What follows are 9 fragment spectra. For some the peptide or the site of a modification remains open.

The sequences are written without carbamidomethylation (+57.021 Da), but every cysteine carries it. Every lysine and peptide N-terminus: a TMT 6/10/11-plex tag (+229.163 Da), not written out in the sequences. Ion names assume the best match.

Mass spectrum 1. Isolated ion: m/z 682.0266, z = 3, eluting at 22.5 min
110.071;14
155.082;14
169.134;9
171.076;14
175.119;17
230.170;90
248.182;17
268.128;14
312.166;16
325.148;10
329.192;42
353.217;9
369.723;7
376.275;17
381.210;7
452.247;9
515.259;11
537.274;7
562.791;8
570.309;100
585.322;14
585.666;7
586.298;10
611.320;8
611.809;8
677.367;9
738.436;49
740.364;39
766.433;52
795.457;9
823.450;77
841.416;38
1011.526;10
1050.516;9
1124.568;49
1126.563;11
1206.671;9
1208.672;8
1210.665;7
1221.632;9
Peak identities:
175.119,y1 +R
329.192,y3 +PG
515.259,y5 +GE
586.298,y6 +A
740.364,y8 +GP
841.416,y9 +T
1011.526,y11 +GL
1124.568,y12 +P(ox)
562.791,y12++
1221.632,y13 +P
611.320,y13++
570.309,b4
766.433,b6 +PV
823.450,b7 +G
312.166,y3-NH3
738.436,a6
795.457,a7
155.082,int GP
171.076,int P(ox)G
268.128,int P(ox)GP
230.170,whole tag
Peptide call: GP(ox)P(ox)GPVGPP(ox)GLTGPAGEPGR
Confidence: likely
Could also be: nothing close

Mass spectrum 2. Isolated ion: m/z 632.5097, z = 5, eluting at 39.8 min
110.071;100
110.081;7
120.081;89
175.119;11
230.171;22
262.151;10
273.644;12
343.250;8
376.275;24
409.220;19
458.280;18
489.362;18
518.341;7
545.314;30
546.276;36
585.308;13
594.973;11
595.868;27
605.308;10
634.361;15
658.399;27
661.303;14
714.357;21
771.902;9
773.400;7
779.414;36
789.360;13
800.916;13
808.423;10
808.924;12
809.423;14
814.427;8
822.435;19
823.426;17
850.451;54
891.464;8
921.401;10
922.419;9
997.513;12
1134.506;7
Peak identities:
175.119,y1 +R
262.151,y2 +S
409.220,y3 +F
546.276,y4 +H
273.644,y4++
661.303,y5 +D
789.360,y6 +Q
1134.506,y9 +DVM
343.250,b1 +I
458.280,b2 +D
545.314,b3 +S
658.399,b4 +L
771.902,b11++
822.435,b12++ +T
110.071,Imm-H
120.081,Imm-F
230.171,whole tag
Peptide call: IDSLLEN(deam)DRQQTHMLDVMQDHFSR
Confidence: toss-up
Could also be: IDSLLENDRQQ(deam)THMLDVMQDHFSR (long shot); IDSLLENDRQ(deam)QTHMLDVMQDHFSR (long shot)
Same sequence; the site is what is uncertain.
Taxon: Homo sapiens

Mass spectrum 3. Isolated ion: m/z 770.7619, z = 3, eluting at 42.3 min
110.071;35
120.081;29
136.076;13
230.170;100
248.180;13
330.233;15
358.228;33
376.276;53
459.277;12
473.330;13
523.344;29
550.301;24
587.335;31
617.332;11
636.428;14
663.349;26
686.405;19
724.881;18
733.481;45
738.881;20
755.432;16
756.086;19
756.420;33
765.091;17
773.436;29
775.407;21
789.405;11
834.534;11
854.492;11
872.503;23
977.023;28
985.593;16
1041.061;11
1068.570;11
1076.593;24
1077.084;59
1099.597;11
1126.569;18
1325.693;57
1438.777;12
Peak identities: no assignments
Peptide call: not identified

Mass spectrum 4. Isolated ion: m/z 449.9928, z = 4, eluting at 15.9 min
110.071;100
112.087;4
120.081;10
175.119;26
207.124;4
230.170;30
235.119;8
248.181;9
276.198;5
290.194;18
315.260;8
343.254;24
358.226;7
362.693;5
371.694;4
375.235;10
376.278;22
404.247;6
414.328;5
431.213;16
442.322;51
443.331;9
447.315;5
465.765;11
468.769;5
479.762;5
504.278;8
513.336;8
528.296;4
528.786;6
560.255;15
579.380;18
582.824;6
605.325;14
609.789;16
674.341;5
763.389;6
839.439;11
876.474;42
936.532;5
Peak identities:
175.119,y1 +R
375.235,y3 +TV
504.278,y4 +E
605.325,y5 +T
371.694,y6++ +H
839.439,y7 +P
560.255,y9++ +EE(na)
609.789,y10++ +V
343.254,b1 +L
442.322,b2 +V
579.380,b3 +H
290.194,b3++
404.247,b5++ +VE
479.762,b6++ +E(na)
362.693,y6-H2O++
315.260,a1
414.328,a2
207.124,int PH-CO
235.119,int PH
431.213,int TETV
110.071,Imm-H
112.087,Imm-R-NH3
230.170,whole tag
Peptide call: LVHVEEPHTETVR + a sodium ion in place of a proton (+21.982 Da) (site open)
Confidence: very likely
Could also be: nothing close
Taxon: Homo sapiens

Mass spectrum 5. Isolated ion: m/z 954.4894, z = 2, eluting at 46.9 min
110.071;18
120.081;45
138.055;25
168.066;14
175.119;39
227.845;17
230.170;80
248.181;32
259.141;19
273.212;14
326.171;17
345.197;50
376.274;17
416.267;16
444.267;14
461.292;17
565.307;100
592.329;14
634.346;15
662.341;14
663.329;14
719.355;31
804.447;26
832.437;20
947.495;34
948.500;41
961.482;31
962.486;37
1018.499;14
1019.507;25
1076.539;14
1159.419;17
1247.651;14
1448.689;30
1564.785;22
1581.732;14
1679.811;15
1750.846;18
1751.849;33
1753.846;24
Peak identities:
175.119,y1 +R
565.307,y5
947.495,y9
1076.539,y10 +E
345.197,b1 +D
444.267,b2 +V
662.341,b3 +W(diox)
719.355,b4 +G
832.437,b5 +I
961.482,b6 +E
1018.499,b7 +G
259.141,y2-NH3
416.267,a2
634.346,a3
804.447,a5
326.171,int PID
120.081,Imm-F
230.170,whole tag
962.486,b6 M+1
Peptide call: DVW(diox)GIEGPIDAAFTR
Confidence: very likely
Could also be: nothing close
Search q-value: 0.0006
Taxon: Homo sapiens

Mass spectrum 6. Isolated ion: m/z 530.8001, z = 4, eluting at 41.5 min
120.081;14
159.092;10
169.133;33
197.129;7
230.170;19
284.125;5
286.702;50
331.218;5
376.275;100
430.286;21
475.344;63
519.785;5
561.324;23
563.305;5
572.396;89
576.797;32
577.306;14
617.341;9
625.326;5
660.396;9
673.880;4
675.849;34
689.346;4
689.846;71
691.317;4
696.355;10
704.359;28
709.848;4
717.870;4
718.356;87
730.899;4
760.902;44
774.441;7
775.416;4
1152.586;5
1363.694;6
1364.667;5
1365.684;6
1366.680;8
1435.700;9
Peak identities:
376.275,y1 +K
475.344,y2 +V
572.396,y3 +P
286.702,y3++
617.341,y9++
673.880,y10++ +I
730.899,y11++ +N
331.218,b1 +T
430.286,b2 +V
561.324,b3 +M
660.396,b4 +V
774.441,b5 +N
1152.586,b8 +IE(na)N
1435.700,b11 +PEG
169.133,int PV-CO
197.129,int PV
284.125,int PEG
230.170,whole tag
Peptide call: TVMVNIENPEGIPVK + a sodium ion in place of a proton (+21.982 Da) (site open)
Confidence: very likely
Could also be: nothing close
Taxon: Homo sapiens

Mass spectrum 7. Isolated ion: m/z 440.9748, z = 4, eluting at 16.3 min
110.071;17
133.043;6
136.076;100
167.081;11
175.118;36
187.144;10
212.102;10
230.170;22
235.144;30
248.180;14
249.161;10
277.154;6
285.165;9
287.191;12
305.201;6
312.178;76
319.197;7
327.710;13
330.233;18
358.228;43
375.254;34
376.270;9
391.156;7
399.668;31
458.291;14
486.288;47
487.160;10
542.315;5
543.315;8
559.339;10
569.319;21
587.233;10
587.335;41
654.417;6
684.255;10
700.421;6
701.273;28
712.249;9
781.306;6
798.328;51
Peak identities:
175.118,y1 +R
312.178,y2 +H
587.233,y4 +CD
701.273,y5 +N
798.328,y6 +P
399.668,y6++
287.191,b1 +G
358.228,b2 +A
486.288,b3 +Q
587.335,b4 +T
700.421,b5 +L
684.255,y5-NH3
781.306,y6-NH3
391.156,y6-NH3++
569.319,b4-H2O
330.233,a2
458.291,a3
559.339,a4
212.102,int PN
249.161,int LY-CO
277.154,int LY
487.160,int PNCD
110.071,Imm-H
133.043,Imm-C(cam)
136.076,Imm-Y
230.170,whole tag
Peptide call: GAQTLYVPNCDHR selected as M+1
Confidence: near certain
Could also be: nothing close
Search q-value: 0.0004
Taxon: Homo sapiens

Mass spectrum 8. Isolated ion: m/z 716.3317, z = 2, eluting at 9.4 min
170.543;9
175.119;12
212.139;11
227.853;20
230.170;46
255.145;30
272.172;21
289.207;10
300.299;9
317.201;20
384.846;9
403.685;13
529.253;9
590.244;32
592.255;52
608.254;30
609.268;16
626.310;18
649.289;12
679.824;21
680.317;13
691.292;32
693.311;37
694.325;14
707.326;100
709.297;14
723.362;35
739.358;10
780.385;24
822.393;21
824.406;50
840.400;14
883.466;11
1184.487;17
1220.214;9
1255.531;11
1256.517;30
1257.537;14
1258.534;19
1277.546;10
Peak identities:
175.119,y1 +R
272.172,y2 +P
529.253,y4 +PC
626.310,y5 +P
739.358,y6 +P(ox)
840.400,y7 +T
317.201,b1 +S
592.255,b3 +CD
693.311,b4 +T
1257.537,b9
255.145,y2-NH3
822.393,y7-H2O
289.207,a1
707.326,precursor-H2O++
230.170,whole tag
1258.534,b9 M+1
Peptide call: SCDTP(ox)PPCPR
Confidence: toss-up
Could also be: nothing close

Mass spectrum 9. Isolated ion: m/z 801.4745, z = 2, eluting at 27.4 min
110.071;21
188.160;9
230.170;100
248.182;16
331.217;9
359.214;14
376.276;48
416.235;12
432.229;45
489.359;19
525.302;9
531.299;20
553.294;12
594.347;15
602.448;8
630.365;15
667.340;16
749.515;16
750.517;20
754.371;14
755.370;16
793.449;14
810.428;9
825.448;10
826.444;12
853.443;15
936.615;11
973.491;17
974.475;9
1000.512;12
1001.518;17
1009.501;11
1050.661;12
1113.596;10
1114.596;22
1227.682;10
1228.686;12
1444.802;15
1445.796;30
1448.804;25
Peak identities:
376.276,y1 +K
489.359,y2 +I
602.448,y3 +L
749.515,y4 +F
359.214,b1 +Q(deam)
416.235,b2 +G
553.294,b3 +H
667.340,b4 +N
754.371,b5 +S
853.443,b6 +V
1000.512,b7 +F
1113.596,b8 +L
331.217,a1
525.302,a3
825.448,a6
110.071,Imm-H
230.170,whole tag
Peptide call: Q(deam)GHNSVFLIK
Confidence: near certain
Could also be: nothing close
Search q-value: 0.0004
Taxon: Homo sapiens

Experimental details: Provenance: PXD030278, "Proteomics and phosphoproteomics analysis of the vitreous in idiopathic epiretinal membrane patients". This one is from Homo sapiens. The study characterizes the vitreous proteome and phosphoproteome of patients with idiopathic epiretinal membrane, compared with patients with idiopathic macular hole as controls, to find fibrosis-related biomarkers and therapeutic targets. Samples were TMT-labelled and pooled, with parallel reaction monitoring used for verification. Vitreous lysed with protease and phosphatase inhibitors, acetone-precipitated, trypsin-digested, TMT-labelled, high-pH RP fractionated into 9 fractions, IMAC phosphopeptide enrichment; nanoLC-MS/MS on Orbitrap Exploris 480 with FAIMS, DDA HCD. Digestion of the proteins employed trypsin. Which instrument and fragmentation? Orbitrap Exploris 480 and HCD.